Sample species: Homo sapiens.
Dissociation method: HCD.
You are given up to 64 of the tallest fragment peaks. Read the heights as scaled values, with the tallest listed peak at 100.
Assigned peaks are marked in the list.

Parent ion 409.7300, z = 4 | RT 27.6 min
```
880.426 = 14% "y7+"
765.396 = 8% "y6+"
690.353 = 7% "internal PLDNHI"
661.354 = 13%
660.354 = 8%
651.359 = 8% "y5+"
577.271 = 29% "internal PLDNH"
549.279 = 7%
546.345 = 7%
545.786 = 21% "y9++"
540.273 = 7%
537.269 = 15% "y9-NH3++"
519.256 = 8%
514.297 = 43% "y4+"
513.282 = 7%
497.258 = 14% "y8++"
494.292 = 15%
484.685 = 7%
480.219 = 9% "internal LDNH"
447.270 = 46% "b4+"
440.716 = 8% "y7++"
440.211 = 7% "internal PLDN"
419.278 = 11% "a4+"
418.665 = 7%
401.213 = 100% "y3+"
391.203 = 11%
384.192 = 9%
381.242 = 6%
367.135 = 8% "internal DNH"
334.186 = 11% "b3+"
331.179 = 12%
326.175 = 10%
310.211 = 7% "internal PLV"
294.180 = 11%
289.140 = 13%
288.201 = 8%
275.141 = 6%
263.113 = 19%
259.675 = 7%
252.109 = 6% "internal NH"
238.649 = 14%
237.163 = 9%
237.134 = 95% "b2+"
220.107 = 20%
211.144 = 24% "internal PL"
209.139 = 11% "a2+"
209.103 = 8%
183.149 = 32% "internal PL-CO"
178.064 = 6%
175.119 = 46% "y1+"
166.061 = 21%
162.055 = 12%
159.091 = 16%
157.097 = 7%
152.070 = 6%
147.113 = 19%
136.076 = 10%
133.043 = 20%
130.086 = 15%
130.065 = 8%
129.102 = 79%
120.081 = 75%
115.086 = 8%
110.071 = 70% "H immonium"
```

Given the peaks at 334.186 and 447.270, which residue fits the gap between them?
Gap 113.084: leucine or isoleucine (L/I), residue mass 113.084.

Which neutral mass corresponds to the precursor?
The expression (m/z − 1.00728) × 4 evaluates to 1634.891 Da.

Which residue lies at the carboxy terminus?
R = arginine.

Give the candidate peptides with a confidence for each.
VHPLVPLDNHIPER
Estimated confidence: firm

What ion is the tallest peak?
m/z 401.213: y3+, the last 3 residues (PER), charge 1+.

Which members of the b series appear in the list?
b2, b3 and b4.

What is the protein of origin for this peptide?
Syndecan-4 (SDC4, P31431), residues 79 to 92.